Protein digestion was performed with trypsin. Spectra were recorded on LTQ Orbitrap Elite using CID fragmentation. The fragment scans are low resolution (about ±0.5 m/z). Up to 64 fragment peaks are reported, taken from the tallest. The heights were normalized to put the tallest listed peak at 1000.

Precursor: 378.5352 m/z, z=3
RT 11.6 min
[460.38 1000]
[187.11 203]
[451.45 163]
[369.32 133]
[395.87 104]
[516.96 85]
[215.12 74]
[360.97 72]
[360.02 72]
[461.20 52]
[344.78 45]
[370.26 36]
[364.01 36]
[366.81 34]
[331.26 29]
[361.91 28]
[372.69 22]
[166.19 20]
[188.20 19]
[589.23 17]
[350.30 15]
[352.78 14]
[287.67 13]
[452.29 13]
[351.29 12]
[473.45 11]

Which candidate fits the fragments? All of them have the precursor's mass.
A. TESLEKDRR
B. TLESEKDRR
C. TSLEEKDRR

B

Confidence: very high, 99%
Assigned peaks: y2++ 166.19, a2 187.11, b2 215.12, y2 331.26, b6++ 344.78, p-H2O+++ 372.69, y6++ 395.87, y7-H2O++ 451.45, y7++ 460.38, y8++ 516.96